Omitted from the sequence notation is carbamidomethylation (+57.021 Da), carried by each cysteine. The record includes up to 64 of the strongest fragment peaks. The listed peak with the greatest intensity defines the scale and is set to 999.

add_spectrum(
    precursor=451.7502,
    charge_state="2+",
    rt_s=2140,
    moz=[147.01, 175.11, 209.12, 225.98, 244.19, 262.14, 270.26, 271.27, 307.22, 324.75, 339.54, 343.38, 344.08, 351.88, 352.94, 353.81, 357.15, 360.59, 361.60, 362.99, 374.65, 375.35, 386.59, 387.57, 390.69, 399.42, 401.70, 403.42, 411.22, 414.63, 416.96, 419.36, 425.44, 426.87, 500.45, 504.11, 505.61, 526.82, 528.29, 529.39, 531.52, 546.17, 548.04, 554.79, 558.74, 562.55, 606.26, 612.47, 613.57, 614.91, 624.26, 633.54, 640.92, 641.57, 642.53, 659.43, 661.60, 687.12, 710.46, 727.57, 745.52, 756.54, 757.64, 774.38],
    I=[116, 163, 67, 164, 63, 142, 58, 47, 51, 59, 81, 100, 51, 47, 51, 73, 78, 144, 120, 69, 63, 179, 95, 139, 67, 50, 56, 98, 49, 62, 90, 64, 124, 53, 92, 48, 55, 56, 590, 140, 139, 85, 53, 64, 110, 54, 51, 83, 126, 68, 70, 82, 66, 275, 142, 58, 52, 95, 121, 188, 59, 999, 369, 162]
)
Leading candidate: SSIDQKPK (prob. 75%); else IREEIDK (prob. 10%); else another sequence or form (prob. 15%)
Peaks accounted for, taking the likeliest candidate:
756.54,b7
757.64,b7 iso1
641.57,b6-H2O
175.11,b2
642.53,b6-H2O iso1
531.52,b5
710.46,y6-H2O
147.01,y1 or a2
403.42,b4
500.45,y4
244.19,y2
659.43,b6
270.26,b3-H2O

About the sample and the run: organism=Bos taurus. The sample: material: brain cortex; health: healthy; treatment: aged (16-24 years). Proteins were subjected to digestion with trypsin. Acquisition details: instrument LTQ Orbitrap, fragmentation CID. Expect fragment mass errors of up to 0.5 m/z.